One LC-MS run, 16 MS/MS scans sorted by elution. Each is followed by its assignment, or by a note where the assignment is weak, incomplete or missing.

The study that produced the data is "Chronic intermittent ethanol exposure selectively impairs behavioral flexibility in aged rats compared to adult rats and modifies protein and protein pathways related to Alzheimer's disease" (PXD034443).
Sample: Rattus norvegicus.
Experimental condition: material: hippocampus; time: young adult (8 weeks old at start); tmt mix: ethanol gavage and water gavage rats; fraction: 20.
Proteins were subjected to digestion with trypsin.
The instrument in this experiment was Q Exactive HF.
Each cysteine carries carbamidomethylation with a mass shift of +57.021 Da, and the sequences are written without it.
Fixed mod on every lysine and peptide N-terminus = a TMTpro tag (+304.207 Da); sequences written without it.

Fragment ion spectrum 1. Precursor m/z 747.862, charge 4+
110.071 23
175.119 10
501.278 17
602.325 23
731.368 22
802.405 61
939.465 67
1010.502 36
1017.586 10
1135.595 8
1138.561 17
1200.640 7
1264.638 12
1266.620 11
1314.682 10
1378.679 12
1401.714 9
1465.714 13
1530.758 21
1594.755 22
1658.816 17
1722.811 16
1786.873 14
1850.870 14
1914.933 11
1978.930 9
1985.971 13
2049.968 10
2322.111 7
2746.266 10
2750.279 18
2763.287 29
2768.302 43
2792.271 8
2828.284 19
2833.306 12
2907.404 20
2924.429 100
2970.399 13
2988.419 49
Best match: ADQNPDEQQSYSEIRSENFGTLR (prob. 0.60)
Peak labels: y1 175.119, y14 1658.816, y15 1786.873, y16 1914.933, prec 2988.419

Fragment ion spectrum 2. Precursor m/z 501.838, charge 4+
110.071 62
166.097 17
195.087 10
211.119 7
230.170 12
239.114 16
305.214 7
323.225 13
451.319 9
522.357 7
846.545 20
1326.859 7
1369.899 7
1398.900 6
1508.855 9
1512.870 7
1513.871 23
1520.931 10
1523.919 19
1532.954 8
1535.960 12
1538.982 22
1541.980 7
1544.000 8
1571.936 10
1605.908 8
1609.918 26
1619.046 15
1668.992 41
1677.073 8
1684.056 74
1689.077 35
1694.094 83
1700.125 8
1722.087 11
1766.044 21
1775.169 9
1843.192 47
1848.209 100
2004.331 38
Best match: KEAKLAK (prob. 0.65)
Peak labels: tag ion 305.214, y1 451.319, y2 522.357, b4 1369.899, prec 2004.331

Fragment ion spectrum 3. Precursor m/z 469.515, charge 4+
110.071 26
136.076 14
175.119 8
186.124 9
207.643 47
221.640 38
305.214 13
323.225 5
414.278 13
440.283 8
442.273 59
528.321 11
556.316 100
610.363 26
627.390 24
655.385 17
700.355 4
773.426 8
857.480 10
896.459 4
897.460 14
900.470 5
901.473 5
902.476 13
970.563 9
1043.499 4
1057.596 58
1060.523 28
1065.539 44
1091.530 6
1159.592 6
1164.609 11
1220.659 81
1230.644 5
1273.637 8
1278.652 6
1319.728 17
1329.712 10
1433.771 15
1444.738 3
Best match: unidentified

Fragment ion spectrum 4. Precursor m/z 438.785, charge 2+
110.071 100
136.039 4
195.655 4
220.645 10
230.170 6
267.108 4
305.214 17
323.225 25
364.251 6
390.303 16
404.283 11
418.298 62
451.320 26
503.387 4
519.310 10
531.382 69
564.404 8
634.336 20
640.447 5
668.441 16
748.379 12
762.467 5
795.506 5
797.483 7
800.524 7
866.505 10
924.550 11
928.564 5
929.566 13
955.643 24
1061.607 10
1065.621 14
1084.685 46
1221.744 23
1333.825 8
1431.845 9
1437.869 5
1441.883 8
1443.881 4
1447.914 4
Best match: no confident match

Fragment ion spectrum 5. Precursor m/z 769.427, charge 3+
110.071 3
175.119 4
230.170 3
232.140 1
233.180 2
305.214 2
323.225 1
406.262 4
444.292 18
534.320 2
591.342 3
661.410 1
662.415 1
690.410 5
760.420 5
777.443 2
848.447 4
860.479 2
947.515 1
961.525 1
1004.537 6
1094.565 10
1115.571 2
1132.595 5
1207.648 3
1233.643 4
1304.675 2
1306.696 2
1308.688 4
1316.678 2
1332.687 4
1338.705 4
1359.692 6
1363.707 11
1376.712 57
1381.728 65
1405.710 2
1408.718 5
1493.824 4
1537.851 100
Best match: unknown

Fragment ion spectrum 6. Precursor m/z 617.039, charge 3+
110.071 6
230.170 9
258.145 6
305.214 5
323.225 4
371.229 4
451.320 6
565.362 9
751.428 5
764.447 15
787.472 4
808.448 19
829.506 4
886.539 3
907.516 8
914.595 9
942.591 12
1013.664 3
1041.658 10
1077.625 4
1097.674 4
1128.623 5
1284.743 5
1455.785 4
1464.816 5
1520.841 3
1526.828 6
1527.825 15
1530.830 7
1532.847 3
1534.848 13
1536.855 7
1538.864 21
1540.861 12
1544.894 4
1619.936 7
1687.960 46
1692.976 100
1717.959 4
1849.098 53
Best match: no reliable match

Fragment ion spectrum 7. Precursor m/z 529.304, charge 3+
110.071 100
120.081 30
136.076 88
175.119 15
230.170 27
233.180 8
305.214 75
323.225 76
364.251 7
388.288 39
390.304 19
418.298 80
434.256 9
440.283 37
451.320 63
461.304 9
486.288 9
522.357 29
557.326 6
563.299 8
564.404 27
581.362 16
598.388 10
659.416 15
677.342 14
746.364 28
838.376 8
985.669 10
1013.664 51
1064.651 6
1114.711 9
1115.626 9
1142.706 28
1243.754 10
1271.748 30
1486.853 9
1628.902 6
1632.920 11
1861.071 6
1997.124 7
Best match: unassigned

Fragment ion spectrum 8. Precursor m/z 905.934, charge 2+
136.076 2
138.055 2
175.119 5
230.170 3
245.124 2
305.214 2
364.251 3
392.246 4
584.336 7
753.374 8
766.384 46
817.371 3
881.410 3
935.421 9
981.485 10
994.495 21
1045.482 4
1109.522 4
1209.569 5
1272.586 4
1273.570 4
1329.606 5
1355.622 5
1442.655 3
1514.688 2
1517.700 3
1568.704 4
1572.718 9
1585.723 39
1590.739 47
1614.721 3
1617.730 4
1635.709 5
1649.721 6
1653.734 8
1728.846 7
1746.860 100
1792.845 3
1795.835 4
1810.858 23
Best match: unassigned

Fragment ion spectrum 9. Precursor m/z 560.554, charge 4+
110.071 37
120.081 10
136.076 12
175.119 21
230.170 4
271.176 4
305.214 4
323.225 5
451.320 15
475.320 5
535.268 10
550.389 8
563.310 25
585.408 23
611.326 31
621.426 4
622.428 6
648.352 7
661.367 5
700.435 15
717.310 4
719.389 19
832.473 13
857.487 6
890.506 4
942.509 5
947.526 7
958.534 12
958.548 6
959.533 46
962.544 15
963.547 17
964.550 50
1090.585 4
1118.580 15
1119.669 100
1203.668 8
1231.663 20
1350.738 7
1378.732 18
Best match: unassigned

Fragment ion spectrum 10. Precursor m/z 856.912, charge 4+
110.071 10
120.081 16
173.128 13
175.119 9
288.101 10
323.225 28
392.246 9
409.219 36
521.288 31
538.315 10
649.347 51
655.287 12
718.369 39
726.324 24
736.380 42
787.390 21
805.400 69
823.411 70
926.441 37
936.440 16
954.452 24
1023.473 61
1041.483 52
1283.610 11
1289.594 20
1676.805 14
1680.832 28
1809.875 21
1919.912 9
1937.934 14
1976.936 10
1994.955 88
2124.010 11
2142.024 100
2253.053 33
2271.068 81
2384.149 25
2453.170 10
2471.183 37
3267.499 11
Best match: unidentified

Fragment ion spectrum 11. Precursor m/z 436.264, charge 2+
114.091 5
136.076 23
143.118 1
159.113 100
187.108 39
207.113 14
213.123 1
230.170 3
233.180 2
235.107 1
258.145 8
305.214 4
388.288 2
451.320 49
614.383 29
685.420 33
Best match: unassigned

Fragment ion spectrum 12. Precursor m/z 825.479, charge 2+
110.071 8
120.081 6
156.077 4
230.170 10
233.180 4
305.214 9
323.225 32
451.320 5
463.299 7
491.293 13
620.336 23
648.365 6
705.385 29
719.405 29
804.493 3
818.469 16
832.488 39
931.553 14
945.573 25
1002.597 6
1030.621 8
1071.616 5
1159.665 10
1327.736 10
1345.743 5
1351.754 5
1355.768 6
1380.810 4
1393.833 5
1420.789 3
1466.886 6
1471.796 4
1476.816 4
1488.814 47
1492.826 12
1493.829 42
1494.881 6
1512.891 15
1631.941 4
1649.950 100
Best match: unknown

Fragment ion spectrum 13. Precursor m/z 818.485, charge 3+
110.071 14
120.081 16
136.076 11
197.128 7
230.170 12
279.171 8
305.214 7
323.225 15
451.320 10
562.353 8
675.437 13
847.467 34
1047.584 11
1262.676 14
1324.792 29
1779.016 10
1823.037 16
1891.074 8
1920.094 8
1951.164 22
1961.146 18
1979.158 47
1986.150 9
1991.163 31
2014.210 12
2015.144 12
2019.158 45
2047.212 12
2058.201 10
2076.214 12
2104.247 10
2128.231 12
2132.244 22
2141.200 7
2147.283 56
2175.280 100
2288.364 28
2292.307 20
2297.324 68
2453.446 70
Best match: no peptide assigned

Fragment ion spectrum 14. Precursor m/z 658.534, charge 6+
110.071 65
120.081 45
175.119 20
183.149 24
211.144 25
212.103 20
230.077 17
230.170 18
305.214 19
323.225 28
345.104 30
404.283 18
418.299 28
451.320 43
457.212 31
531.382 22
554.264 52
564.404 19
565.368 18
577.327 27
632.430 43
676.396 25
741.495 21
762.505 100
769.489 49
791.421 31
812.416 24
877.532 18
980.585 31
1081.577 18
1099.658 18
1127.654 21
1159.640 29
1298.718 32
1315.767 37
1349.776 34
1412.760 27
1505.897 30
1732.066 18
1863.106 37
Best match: no reliable match

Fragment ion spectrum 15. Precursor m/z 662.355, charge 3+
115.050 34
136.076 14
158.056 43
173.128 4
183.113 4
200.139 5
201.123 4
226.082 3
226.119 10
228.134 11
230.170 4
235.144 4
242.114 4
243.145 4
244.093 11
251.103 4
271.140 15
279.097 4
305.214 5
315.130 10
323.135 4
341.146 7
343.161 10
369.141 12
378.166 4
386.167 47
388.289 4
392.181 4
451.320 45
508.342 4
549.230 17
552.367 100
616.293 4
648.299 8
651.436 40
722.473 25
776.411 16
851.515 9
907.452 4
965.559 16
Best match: no peptide assigned

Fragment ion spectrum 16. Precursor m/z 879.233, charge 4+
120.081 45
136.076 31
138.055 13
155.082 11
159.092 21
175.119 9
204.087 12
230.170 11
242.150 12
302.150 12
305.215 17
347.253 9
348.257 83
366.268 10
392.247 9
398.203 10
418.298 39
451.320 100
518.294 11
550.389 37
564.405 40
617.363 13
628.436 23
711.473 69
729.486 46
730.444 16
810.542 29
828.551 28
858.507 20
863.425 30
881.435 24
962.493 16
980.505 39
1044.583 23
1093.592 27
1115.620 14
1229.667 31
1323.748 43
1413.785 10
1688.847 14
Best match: unassigned